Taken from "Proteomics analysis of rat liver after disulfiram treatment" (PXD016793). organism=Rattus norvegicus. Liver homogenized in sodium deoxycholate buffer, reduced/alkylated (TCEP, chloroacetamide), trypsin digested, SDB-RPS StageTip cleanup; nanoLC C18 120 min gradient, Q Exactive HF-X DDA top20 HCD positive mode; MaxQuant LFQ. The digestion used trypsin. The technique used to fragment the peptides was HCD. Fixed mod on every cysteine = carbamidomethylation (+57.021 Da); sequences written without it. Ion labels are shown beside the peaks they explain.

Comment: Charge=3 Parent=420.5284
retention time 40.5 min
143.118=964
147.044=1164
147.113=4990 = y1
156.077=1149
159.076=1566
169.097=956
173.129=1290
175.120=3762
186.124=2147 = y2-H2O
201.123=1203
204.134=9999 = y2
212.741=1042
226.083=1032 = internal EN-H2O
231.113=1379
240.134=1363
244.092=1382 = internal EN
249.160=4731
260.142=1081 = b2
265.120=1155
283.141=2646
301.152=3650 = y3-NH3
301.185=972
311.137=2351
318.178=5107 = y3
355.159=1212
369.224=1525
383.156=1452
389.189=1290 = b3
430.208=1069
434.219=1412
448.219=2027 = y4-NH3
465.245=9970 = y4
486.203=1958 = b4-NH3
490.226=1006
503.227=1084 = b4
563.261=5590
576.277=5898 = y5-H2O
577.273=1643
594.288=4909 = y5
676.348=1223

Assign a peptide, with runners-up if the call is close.
MKENYEFNGK (prob. 0.99)

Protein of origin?
Long-chain fatty acid transport protein 2 (Slc27a2, P97524), residues 531 to 540; it is shared, with other genes numbering 1.

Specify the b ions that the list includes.
b2, b3 and b4.